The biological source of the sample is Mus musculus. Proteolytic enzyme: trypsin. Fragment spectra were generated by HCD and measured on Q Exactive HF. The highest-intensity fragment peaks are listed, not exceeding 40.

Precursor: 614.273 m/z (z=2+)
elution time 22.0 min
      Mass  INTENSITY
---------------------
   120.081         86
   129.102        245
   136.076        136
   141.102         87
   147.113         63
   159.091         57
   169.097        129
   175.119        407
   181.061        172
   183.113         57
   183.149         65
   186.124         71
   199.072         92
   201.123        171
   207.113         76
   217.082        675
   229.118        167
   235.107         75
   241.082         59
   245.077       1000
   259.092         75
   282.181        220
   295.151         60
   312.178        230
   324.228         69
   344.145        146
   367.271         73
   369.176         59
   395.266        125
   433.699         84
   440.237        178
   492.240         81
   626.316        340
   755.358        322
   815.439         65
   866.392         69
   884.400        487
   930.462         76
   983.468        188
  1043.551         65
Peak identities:
- 175.119: y1
- 312.178: y2
- 440.237: y3
- 626.316: y4
- 755.358: y5
- 884.400: y6
- 983.468: y7
- 492.240: y7²⁺
- 245.077: b2
- 344.145: b3
- 295.151: y2-NH3
- 369.176: y5-H2O²⁺
- 866.392: y6-H2O
- 433.699: y6-H2O²⁺
- 217.082: a2
- 201.123: int(EV-CO)
- 229.118: int(EV)
- 241.082: int(EE-H2O)
- 259.092: int(EE)
- 159.091: imm(W)
Call: DEVEEWQHR 99%
Modified residues: none
Chemical formula: C52H74N16O19
Calculated monoisotopic mass: 1226.5316 Da
From protein: Ezrin (Ezr, P26040)
Residues: 440-448
Precursor neutral mass: 1226.531 Da